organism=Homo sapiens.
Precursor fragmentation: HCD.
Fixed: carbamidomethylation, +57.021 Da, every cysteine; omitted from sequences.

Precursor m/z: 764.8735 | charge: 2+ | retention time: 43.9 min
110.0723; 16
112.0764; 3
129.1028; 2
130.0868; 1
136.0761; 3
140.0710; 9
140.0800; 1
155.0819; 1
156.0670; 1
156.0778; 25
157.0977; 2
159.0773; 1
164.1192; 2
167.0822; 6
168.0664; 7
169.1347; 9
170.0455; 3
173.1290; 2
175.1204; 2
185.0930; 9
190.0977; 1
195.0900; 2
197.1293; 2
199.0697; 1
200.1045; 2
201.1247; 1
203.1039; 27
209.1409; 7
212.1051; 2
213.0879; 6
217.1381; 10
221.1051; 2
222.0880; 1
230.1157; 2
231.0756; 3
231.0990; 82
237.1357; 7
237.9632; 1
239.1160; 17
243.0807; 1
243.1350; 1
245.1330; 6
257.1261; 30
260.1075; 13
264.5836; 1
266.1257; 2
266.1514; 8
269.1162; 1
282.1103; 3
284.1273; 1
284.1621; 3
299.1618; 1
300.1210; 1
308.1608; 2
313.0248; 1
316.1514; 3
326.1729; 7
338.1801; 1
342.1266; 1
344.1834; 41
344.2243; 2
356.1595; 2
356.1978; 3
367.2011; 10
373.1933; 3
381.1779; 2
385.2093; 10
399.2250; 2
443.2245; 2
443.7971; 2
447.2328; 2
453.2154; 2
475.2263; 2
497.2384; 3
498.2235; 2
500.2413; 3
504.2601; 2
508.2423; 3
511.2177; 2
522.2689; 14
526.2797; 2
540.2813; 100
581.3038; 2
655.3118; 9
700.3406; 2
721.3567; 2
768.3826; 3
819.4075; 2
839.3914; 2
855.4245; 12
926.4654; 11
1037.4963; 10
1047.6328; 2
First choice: TELMQASLDPSVTH - very high, 99%
PTMs: none; Chemical formula: C64H105N17O24S; Mass error: +5.6 ppm; Matched intensity: 79%; Bond coverage: 11 of 13; From protein: Alkaline phosphatase, placental type (ALPP, P05187); Location: 273-286; Species: Homo sapiens; Measured neutral mass: 1527.732 Da; Residues whose order the peaks leave open: T1-E2, S7-L8
Identified fragments: y1+ 156.0778, y2+ 257.1261, y3+ 356.1978, y4+ 443.2245, y5+ 540.2813, y6+ 655.3118, y8+ 855.4245, y9+ 926.4654, b2+ 231.0990, b3+ 344.1834, b4+ 475.2263, y2-H2O+ 239.1160, y3-H2O+ 338.1801, y5-H2O+ 522.2689, y10-NH3+ 1037.4963, b2-H2O+ 213.0879, b3-H2O+ 326.1729, a2+ 203.1039, a4+ 447.2328, int(PS-CO) 157.0977, int(AS) 159.0773, int(PS-H2O) 167.0822, int(SL-CO) 173.1290, int(PS) 185.0930, int(QA) 200.1045, int(SL) 201.1247, int(LM-CO) 217.1381, int(EL) 243.1350, int(LM) 245.1330, int(MQ) 260.1075, int(PSV-H2O) 266.1514, int(DPS-H2O) 282.1103, int(PSV) 284.1621, int(DPS) 300.1210, int(SLD) 316.1514, int(LMQ) 373.1933, int(PSVT) 385.2093, imm(H) 110.0723